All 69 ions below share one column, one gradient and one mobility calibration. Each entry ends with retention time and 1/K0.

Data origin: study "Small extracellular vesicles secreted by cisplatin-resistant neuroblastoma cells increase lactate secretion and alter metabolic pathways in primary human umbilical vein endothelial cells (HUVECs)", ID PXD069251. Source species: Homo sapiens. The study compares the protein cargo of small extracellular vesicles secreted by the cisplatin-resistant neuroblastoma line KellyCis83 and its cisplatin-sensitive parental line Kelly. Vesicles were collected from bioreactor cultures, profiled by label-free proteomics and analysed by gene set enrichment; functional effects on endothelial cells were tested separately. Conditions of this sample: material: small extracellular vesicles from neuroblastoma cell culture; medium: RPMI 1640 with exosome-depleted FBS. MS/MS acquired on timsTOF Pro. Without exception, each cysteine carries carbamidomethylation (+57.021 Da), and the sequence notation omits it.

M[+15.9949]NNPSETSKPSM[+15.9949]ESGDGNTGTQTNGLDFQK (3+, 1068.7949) RT 18.2 min; 1/K0 = 1.017
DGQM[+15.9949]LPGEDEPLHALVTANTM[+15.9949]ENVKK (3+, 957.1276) RT 32.6 min; 1/K0 = 1.116
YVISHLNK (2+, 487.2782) RT 12.8 min; 1/K0 = 0.844
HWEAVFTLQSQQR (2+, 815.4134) RT 30.8 min; 1/K0 = 1.043
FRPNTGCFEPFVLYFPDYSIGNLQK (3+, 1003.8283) RT 54.9 min; 1/K0 = 1.026
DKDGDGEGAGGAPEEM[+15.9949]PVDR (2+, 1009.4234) RT 12.4 min; 1/K0 = 1.103
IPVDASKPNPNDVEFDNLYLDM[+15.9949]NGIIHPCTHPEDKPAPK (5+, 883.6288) RT 35.5 min; 1/K0 = 1.092
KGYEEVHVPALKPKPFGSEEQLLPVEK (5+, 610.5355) RT 32.9 min; 1/K0 = 0.919
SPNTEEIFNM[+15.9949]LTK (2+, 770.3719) RT 38.2 min; 1/K0 = 1.023
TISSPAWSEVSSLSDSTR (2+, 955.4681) RT 38.0 min; 1/K0 = 1.144
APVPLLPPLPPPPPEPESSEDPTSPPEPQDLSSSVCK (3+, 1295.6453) RT 49.6 min; 1/K0 = 1.153
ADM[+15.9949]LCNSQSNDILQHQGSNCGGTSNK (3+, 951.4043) RT 18.0 min; 1/K0 = 0.980
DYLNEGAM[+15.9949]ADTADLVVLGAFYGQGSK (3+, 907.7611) RT 54.0 min; 1/K0 = 1.106
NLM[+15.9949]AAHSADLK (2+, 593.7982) RT 10.9 min; 1/K0 = 0.954
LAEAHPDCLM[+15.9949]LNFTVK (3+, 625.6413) RT 34.4 min; 1/K0 = 0.844
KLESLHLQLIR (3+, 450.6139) RT 28.1 min; 1/K0 = 0.824
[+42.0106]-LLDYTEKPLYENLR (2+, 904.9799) RT 42.7 min; 1/K0 = 1.144
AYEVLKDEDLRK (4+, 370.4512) RT 17.4 min; 1/K0 = 0.726
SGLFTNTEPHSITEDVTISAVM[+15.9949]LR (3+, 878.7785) RT 43.5 min; 1/K0 = 1.082
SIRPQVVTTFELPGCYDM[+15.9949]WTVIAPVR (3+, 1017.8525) RT 51.1 min; 1/K0 = 1.048
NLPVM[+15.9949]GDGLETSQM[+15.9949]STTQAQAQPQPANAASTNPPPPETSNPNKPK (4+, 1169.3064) RT 24.8 min; 1/K0 = 1.144
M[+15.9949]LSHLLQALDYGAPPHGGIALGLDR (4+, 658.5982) RT 43.7 min; 1/K0 = 0.930
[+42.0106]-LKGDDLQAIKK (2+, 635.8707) RT 16.8 min; 1/K0 = 0.969
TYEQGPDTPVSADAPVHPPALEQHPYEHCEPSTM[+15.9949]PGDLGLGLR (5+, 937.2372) RT 35.3 min; 1/K0 = 1.082
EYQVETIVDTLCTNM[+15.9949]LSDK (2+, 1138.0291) RT 44.9 min; 1/K0 = 1.252
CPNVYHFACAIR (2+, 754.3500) RT 26.6 min; 1/K0 = 1.065
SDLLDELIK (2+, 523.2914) RT 45.9 min; 1/K0 = 0.855
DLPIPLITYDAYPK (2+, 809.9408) RT 52.1 min; 1/K0 = 1.144
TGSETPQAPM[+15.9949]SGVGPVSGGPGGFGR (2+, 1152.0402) RT 27.4 min; 1/K0 = 1.202
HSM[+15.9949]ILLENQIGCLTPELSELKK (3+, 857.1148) RT 40.8 min; 1/K0 = 1.025
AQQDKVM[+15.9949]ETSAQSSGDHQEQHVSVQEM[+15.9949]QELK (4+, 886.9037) RT 13.7 min; 1/K0 = 1.015
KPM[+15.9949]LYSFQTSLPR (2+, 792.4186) RT 29.4 min; 1/K0 = 1.058
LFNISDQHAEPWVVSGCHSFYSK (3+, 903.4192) RT 37.7 min; 1/K0 = 1.043
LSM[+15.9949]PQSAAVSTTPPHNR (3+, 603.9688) RT 14.1 min; 1/K0 = 0.907
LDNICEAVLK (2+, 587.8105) RT 30.1 min; 1/K0 = 0.887
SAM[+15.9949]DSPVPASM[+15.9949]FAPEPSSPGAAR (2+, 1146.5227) RT 28.4 min; 1/K0 = 1.199
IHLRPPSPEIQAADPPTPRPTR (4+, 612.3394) RT 23.7 min; 1/K0 = 0.930
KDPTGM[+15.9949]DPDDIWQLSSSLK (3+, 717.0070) RT 39.4 min; 1/K0 = 0.881
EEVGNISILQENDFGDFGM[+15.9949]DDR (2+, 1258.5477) RT 46.1 min; 1/K0 = 1.287
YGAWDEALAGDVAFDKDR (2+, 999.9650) RT 38.7 min; 1/K0 = 1.181
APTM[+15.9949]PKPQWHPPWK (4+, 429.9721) RT 22.5 min; 1/K0 = 0.775
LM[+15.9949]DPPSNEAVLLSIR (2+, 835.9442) RT 38.5 min; 1/K0 = 1.051
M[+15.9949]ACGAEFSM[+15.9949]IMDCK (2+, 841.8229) RT 30.5 min; 1/K0 = 1.049
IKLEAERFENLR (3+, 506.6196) RT 24.3 min; 1/K0 = 0.828
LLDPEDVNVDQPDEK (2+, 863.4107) RT 29.7 min; 1/K0 = 1.068
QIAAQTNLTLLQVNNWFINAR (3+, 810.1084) RT 55.8 min; 1/K0 = 1.047
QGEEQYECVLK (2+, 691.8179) RT 22.5 min; 1/K0 = 0.957
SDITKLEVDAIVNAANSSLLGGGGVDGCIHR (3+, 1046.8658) RT 50.7 min; 1/K0 = 1.117
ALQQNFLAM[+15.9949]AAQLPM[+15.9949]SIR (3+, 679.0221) RT 45.8 min; 1/K0 = 0.963
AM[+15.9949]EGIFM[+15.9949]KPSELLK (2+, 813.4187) RT 31.2 min; 1/K0 = 1.078
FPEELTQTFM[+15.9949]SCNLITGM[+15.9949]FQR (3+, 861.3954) RT 48.5 min; 1/K0 = 1.033
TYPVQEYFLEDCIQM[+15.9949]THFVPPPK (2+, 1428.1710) RT 45.2 min; 1/K0 = 1.382
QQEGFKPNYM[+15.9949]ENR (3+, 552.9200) RT 12.8 min; 1/K0 = 0.802
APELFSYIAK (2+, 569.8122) RT 38.8 min; 1/K0 = 0.909
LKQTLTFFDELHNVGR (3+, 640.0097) RT 36.1 min; 1/K0 = 0.903
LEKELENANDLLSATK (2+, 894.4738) RT 30.1 min; 1/K0 = 1.125
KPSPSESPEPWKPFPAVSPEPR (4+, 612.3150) RT 29.4 min; 1/K0 = 0.919
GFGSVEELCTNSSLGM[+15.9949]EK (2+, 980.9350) RT 31.6 min; 1/K0 = 1.151
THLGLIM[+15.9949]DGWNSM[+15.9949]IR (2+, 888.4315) RT 33.1 min; 1/K0 = 1.087
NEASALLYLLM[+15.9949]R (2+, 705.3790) RT 50.6 min; 1/K0 = 1.037
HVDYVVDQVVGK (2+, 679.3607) RT 24.6 min; 1/K0 = 0.964
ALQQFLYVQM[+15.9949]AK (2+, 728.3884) RT 34.3 min; 1/K0 = 1.060
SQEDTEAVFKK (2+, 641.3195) RT 12.9 min; 1/K0 = 0.930
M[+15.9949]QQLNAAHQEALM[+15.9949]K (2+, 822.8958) RT 12.0 min; 1/K0 = 1.112
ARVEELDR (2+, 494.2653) RT 10.2 min; 1/K0 = 0.823
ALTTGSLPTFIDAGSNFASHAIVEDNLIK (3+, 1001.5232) RT 54.2 min; 1/K0 = 1.069
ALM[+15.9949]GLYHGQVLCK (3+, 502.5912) RT 23.7 min; 1/K0 = 0.782
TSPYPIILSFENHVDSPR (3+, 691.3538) RT 43.4 min; 1/K0 = 0.962
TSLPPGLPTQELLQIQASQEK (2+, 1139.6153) RT 45.5 min; 1/K0 = 1.232